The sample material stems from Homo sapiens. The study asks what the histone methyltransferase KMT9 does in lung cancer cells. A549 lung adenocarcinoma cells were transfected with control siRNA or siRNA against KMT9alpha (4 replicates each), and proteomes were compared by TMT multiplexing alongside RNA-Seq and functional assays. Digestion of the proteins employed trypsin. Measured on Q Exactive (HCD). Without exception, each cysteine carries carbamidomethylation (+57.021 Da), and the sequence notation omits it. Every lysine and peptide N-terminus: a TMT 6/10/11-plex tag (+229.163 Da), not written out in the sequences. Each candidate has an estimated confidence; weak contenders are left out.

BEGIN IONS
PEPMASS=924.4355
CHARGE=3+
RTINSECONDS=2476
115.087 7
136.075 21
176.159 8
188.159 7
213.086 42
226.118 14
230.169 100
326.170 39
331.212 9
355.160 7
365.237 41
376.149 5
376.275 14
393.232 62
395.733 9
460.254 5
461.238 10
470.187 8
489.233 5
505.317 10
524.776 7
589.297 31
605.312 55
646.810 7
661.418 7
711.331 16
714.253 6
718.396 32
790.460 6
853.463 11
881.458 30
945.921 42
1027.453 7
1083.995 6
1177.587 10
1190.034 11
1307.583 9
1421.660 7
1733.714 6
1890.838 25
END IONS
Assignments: 136.075 is imm. Y, 213.086 is int(PD), 226.118 is int(PQ), 230.169 is tag ion, 326.170 is int(PDL), 331.212 is y3++, 355.160 is int(PQE), 365.237 is a1, 376.275 is y1, 393.232 is b1, 395.733 is y4++, 460.254 is y5++, 470.187 is int(PQED), 489.233 is int(PDLY), 505.317 is y2, 524.776 is y6++, 589.297 is y7++, 605.312 is b3, 646.810 is y8++, 661.418 is y3, 711.331 is y9++, 714.253 is int(PQEDED), 718.396 is b4, 790.460 is y4, 853.463 is a5, 881.458 is b5, 945.921 is y13++, 1027.453 is y14++, 1083.995 is y15++, 1177.587 is y7, 1190.034 is y17++, 1421.660 is y9, 1890.838 is y13
Candidate: YPDLYPQEDEDEEEEREK (99%)
Modifications: only the fixed ones
Formula: C114[13C]8H181N25[15N]2O46
Precursor mass error: -0.6 ppm
Intensity explained: 93%
Backbone bonds with an ion: 13 of 17
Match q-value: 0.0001
Source protein: Mitochondrial intermembrane space import and assembly protein 40 (CHCHD4, Q8N4Q1)
Taxon: Homo sapiens